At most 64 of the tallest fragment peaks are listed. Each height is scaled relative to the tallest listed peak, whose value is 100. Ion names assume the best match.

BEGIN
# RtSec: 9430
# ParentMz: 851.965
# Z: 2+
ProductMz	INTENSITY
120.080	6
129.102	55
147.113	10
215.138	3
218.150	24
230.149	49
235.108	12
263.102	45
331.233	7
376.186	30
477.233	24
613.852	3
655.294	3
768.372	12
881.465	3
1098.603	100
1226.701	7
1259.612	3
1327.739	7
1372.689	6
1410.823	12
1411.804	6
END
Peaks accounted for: {"y1 +K": 147.113, "y2 +A": 218.150, "y3 +I": 331.233, "y10": 1098.603, "y11 +K": 1226.701, "y11^2": 613.852, "y12 +T": 1327.739, "b2 +DF": 263.102, "b3 +L": 376.186, "b4 +T": 477.233, "b11": 1259.612, "b12 +L": 1372.689, "y1-H2O": 129.102, "a2": 235.108, "internal LT": 215.138, "internal TK": 230.149, "internal PVEEEA": 655.294, "immonium F": 120.080}
Putative peptide: DFLTKPVEEEALIAK
Assignment confidence: secure, 99%
Molecular formula: C78H127N17O25
Calculated mass: 1701.9189 Da
Share of listed intensity explained: 92%
Backbone bonds with an ion: 8 of 14
Protein: Protein PilH (pilH, Q88D37)
Residues: 100-114
Measured neutral mass: 1701.915 Da
Order not shown by the fragments: D1-F2, P6-A11

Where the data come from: Taxonomy: Pseudomonas putida KT2440. Sample details: strain: PaW85 (KT2440 isogenic); material: whole cells; genotype: truA deletion; medium: M9 glucose + casamino acids; time: mid-log phase. The digesting enzyme was trypsin. Instrument | LTQ Orbitrap XL.